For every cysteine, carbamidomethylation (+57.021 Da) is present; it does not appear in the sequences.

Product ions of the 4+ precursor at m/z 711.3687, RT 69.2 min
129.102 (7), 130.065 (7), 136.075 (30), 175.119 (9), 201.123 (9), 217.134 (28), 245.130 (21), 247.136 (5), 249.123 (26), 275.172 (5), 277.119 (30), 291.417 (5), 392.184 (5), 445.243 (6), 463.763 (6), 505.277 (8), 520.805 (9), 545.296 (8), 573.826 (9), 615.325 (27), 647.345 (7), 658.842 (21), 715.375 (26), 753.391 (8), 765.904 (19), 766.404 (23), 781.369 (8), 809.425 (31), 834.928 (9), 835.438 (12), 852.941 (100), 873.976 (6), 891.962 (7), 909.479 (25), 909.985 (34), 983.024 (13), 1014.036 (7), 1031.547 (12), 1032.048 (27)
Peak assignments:
175.119 y1
615.325 y9++
658.842 y10++
715.375 y11++
765.904 y12++
809.425 y13++
852.941 y14++
909.479 y15++
983.024 y16++
1031.547 y17++
277.119 b2
781.369 b6
505.277 y4-NH3
249.123 a2
201.123 internal LS
217.134 internal PF-CO
245.130 internal PF
392.184 internal YDL
445.243 internal PFLS
136.075 immonium Y
766.404 y12++ iso1
909.985 y15++ iso1
1032.048 y17++ iso1
Candidates: {"FEYDLLPFLSSTISPYYRQSLFR": "confident"}
Modifications: none
Elemental formula: C136H196N30O37
Intensity explained: 82%
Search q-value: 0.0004
From protein: Alpha-crystallin A chain (CRYAA, P02489)
Position in protein: 32-54
Species: Homo sapiens
Precursor neutral mass: 2841.446 Da

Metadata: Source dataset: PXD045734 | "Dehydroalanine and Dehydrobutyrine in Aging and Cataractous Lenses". Material from Homo sapiens was analysed. Conditions of this sample: material: lens fiber cells; extract: urea-insoluble fraction; lens region: outer nucleus. Protease used: trypsin. Spectra from Q Exactive, fragmentation method HCD.